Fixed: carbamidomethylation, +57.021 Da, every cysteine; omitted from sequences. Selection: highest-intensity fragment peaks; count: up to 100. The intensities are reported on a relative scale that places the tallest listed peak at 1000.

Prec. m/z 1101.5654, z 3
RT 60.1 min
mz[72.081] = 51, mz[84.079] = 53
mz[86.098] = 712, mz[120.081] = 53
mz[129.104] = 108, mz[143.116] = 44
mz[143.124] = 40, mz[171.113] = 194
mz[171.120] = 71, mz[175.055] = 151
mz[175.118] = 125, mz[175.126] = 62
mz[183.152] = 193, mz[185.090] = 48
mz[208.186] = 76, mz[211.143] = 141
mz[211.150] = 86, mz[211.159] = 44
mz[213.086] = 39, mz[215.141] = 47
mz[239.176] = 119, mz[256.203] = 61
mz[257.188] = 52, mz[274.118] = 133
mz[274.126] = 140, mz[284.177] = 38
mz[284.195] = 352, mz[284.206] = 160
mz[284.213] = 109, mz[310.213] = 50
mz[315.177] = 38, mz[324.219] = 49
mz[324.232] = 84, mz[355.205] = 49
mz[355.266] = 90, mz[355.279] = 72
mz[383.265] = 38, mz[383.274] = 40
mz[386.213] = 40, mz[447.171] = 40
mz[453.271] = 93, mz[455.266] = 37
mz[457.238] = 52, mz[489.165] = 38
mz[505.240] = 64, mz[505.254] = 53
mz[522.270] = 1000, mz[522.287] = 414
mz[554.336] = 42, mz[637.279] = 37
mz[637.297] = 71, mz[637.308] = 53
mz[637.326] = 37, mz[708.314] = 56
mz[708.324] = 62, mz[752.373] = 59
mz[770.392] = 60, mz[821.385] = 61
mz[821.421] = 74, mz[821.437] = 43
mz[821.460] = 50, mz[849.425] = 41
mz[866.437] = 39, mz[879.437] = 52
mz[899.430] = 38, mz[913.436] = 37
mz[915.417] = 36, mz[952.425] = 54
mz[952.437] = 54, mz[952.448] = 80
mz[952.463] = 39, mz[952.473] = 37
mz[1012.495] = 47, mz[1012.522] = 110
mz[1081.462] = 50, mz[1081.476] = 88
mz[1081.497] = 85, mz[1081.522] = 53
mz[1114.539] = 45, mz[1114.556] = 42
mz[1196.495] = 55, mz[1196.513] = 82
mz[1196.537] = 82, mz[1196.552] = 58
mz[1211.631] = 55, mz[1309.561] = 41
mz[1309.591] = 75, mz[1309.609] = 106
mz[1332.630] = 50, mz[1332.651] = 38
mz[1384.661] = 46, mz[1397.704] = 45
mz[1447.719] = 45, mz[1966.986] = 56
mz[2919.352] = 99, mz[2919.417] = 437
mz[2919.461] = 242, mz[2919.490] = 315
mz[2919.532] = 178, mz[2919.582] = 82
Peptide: IGIVPLLETTDELKAADTILDEMLADPSYR [high]
Modifications: none
Molecular formula: C146H240N34O50S
Bond coverage: 12 of 29
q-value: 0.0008
Source protein: Phosphoenolpyruvate carboxylase (ppc, A0ABN8VBQ7)
Position in protein: 517-546
Observed mass: 3301.674 Da
Residues the ladder does not order: I1-G2, P5-I19, P27-Y29
Explained peaks: [(72.081, "imm. V"), (86.098, "imm. L/I"), (143.116, "a2+"), (171.113, "b2+"), (175.118, "y1+"), (256.203, "a3+"), (284.195, "b3+"), (310.213, "internal IVP"), (383.265, "b4+"), (447.171, "internal ETTD"), (453.271, "internal PLLE"), (505.240, "y4-NH3+"), (522.270, "y4+"), (637.297, "y5+"), (708.324, "y6+"), (821.421, "y7+"), (952.463, "y8+"), (1081.497, "y9+"), (1196.537, "y10+"), (1309.609, "y11+")]

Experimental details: Biological source: Streptomyces globisporus. Recorded for this sample: material: mycelium; setting: rhizosphere isolate of wild medicinal plants; medium: ISP-4 broth; time: 3 days growth; extract: intracellular proteins, tryptic digest. Digest: trypsin. Instrument: TripleTOF 5600.